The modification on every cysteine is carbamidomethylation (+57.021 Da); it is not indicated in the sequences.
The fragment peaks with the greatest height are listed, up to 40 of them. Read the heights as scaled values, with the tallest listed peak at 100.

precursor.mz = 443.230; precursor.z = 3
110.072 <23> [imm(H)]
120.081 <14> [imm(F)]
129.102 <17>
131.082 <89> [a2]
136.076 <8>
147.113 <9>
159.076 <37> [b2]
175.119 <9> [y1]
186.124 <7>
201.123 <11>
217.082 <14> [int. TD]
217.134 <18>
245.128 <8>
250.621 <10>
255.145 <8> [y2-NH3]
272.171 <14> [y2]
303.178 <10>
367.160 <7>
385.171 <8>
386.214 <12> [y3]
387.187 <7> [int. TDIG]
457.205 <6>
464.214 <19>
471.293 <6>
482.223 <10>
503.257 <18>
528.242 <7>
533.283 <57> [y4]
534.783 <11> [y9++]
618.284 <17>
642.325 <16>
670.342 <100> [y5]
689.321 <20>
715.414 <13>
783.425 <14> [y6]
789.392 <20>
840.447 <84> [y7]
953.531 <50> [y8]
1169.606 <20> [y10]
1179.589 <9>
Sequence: SATDIGLHFNPR (near certain, 99%)
Modifications: none | Formula: C58H90N18O18 | Calculated mass: 1326.6680 Da | Backbone bonds with an ion: 10 of 11 | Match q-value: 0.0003 | Measured neutral mass: 1326.668 Da | Residues the ladder does not order: S1-A2

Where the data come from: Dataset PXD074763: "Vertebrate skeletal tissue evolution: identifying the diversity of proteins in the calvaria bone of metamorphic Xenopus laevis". The specimen is from Xenopus laevis. Sample details: material: calvaria bone (frontoparietal); time: stage NF60 (metamorphic tadpole). Enzyme used for proteolysis: trypsin. Data were collected on Q Exactive HF-X. Multiply charged fragments may be listed at their singly charged m/z, since the data were charge-deconvoluted.